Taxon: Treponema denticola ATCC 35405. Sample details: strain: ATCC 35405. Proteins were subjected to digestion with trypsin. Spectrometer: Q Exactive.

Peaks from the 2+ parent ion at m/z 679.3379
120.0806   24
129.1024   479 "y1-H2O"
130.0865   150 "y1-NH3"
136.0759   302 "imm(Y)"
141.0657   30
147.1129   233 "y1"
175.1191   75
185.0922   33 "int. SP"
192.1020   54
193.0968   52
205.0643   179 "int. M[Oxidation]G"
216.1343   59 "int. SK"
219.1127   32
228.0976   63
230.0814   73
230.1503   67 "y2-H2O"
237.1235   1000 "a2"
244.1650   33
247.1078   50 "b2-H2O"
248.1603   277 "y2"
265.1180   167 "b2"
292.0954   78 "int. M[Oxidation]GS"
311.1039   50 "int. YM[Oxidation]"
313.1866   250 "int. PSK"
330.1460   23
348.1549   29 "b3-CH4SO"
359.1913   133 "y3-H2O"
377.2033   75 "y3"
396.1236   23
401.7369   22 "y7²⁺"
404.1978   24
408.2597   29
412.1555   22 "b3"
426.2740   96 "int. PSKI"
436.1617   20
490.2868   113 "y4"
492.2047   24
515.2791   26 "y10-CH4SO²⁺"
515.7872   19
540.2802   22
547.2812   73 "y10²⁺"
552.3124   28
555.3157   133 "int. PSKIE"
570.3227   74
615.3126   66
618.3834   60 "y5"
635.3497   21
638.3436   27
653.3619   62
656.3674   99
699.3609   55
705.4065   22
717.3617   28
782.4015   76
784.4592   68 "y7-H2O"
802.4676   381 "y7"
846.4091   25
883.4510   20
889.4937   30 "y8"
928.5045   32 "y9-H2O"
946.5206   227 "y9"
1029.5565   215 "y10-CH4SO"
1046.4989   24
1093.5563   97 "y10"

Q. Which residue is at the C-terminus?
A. Lysine, i.e. K.

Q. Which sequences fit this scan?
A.
- TYM[Oxidation]GSPSKIETK, probability 99%